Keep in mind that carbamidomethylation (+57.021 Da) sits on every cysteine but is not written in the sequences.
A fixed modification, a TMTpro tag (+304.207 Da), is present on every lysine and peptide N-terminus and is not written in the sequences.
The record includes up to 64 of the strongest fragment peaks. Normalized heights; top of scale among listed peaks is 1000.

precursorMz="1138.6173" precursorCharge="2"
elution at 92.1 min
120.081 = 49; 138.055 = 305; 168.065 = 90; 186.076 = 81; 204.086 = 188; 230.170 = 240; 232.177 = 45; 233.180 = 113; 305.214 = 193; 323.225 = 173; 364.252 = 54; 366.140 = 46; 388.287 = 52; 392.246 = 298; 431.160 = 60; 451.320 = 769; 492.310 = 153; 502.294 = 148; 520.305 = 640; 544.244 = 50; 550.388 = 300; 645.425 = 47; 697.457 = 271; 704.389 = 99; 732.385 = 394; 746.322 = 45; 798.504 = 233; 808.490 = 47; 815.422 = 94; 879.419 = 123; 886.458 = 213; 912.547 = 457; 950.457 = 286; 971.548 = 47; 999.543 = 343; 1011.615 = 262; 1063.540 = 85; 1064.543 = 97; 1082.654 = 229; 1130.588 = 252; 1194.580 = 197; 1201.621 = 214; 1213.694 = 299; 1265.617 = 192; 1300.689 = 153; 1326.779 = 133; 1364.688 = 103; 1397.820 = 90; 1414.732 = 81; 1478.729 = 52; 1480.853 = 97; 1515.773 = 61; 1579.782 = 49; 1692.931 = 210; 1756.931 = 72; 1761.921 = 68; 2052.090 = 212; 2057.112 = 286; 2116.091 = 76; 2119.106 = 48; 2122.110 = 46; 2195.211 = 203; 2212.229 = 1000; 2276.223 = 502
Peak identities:
- 451.320: y1 +K
- 550.388: y2 +V
- 697.457: y3 +F
- 798.504: y4 +T
- 912.547: y5 +N
- 1011.615: y6 +V
- 1082.654: y7 +A
- 1213.694: y8 +M
- 1326.779: y9 +I
- 1397.820: y10 +A
- 1756.931: y13 +PDM[+15.9949]
- 392.246: b1 +S
- 520.305: b2 +Q
- 732.385: b4 +PD
- 879.419: b5 +M[+15.9949]
- 950.457: b6 +A
- 1063.540: b7 +I
- 1194.580: b8 +M
- 1265.617: b9 +A
- 1364.688: b10 +V
- 1478.729: b11 +N
- 1579.782: b12 +T
- 1480.853: y11-CH4SO
- 1692.931: y13-CH4SO
- 502.294: b2-H2O
- 815.422: b5-CH4SO
- 886.458: b6-CH4SO
- 999.543: b7-CH4SO
- 1130.588: b8-CH4SO
- 1201.621: b9-CH4SO
- 1300.689: b10-CH4SO
- 1414.732: b11-CH4SO
- 1515.773: b12-CH4SO
- 1761.921: b14-CH4SO
- 364.252: a1
- 492.310: a2
- 704.389: a4
- 2276.223: p
- 431.160: internal-PDM[+15.9949]A
- 544.244: internal-PDM[+15.9949]AI
- 120.081: Imm-F
- 305.214: whole tag
- 1064.543: b7 isotope
Potential peptides: {"SQPDM[+15.9949]AIMAVNTFVK": 0.99}
Elemental formula: C88[13C]14H168N20[15N]4O29S2 | Precursor error: -0.0 ppm | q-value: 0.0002 | Neutral mass: 2275.220 Da | Residues whose order the peaks leave open: P3-D4

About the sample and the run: This one is from Rattus norvegicus. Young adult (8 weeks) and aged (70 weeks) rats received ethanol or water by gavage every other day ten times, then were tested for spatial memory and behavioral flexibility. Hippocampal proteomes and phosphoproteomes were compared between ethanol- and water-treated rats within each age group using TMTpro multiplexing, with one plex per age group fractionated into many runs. Sample details: material: hippocampus; time: young adult (8 weeks old at start); tmt mix: ethanol gavage and water gavage rats; fraction: 8. Digest: trypsin. Instrument used: Q Exactive HF.